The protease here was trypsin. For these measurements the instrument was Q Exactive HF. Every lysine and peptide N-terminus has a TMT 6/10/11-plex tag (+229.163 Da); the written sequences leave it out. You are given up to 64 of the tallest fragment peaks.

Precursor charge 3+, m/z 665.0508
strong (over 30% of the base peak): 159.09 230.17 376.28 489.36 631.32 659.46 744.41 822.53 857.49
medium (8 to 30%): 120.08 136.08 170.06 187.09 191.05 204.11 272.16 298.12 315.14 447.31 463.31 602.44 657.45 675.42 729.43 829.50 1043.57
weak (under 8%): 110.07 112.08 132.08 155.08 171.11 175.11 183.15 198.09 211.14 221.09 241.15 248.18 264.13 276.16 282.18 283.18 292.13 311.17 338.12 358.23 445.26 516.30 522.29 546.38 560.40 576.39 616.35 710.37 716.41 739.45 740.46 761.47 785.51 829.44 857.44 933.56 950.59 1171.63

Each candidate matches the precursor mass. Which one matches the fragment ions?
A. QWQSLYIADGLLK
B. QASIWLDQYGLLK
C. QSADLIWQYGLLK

QSADLIWQYGLLK, candidate C. The counts of b and y ions that match are 5 for A, 10 for B and 14 for C.

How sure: 0.99
Ion assignments:
mz,ion
136.08,imm(Y)
159.09,imm(W)
171.11,internal GL
221.09,internal YG
230.17,tag ion
264.13,internal QY-CO
292.13,internal QY
315.14,internal WQ
358.23,b1+
376.28,y1+
445.26,b2+
489.36,y2+
516.30,b3+
602.44,y3+
631.32,b4+
659.46,y4+
716.41,a5+
744.41,b5+
822.53,y5+
829.50,a6+
857.49,b6+
933.56,y6-NH3+
950.59,y6+
1043.57,b7+
1171.63,b8+